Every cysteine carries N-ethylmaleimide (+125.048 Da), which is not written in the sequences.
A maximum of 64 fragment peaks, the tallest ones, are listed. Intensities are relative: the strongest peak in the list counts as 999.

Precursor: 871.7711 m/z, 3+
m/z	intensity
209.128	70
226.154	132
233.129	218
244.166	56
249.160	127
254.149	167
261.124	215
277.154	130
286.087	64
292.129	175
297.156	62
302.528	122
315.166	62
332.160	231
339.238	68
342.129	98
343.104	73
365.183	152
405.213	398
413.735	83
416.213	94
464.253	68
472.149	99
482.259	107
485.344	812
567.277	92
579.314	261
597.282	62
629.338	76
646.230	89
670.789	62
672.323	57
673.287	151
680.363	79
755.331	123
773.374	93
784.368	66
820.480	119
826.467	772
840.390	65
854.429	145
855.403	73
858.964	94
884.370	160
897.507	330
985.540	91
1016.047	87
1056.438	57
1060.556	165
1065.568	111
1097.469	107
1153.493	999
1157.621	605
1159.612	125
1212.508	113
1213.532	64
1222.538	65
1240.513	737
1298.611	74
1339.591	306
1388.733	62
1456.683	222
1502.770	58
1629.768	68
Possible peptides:
* SAKEQGATVLCGGEPYAPEDPKLK, probability 90%
Calculated monoisotopic mass: 2612.2792 Da
Share of listed intensity explained: 42%
Bonds covered: 9 of 23
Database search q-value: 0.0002
From protein: 4-trimethylaminobutyraldehyde dehydrogenase (Aldh9a1, Q9JLJ3)
Identified fragments:
332.160 internal-PYA
339.238 internal-PKL
342.129 internal-PED
343.104 internal-CGG
413.735 y7^2
416.213 b4
472.149 internal-CGGE
485.344 y4
567.277 internal-PEDPK
579.314 y10^2
672.323 b7
673.287 internal-PYAPED
680.363 internal-PEDPKL
773.374 b8
826.467 y7
854.429 b9-18
897.507 y8
985.540 b10
1060.556 y9
1157.621 y10
1456.683 b14

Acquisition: The sample was obtained from Rattus norvegicus. Recorded for this sample: material: cardiac mitochondria; treatment: ex vivo ischemia-reperfusion; medium: hyperglycemic Krebs-Henseleit buffer. Proteolytic enzyme: trypsin. Source instrument: Q Exactive HF.